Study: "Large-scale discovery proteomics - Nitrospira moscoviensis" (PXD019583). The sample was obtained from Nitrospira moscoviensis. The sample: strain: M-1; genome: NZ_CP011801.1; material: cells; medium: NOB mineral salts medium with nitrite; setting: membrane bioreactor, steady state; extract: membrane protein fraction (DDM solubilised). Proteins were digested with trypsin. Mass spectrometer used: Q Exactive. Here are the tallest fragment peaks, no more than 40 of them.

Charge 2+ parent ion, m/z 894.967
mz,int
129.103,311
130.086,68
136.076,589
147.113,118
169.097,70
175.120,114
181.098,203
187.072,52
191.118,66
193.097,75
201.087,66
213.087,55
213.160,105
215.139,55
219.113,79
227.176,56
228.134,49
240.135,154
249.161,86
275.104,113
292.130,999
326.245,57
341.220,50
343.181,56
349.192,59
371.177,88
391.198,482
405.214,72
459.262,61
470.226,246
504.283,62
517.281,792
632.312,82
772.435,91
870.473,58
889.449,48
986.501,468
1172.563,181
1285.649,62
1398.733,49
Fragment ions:
  147.113 y(1)+
  349.192 y(3)+
  517.281 y(5)+
  632.312 y(6)+
  889.449 y(9)+
  986.501 y(10)+
  1172.563 y(12)+
  1285.649 y(13)+
  1398.733 y(14)+
  292.130 b(2)+
  391.198 b(3)+
  504.283 b(4)+
  129.103 y(1)-H2O+
  130.086 y(1)-NH3+
  275.104 b(2)-NH3+
  169.097 int PA
  187.072 int GE
  213.087 int DP
  213.160 int VL
  227.176 int LL
  228.134 int QV
  240.135 int PAA
  326.245 int VLL
  341.220 int QVL
  371.177 int PAAM
  470.226 int PGVTD
  136.076 imm Y
Top candidate: YQVLLGEPGVTDPAAMK 99%
Molecular formula: C80H129N19O25S
Theoretical neutral mass: 1787.9128 Da
Explained intensity: 83%
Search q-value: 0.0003
From protein: DUF6754 domain-containing protein (NITMOv2_3300, A0A0K2GFG0)
Position in protein: 62-78
Precursor neutral mass: 1787.919 Da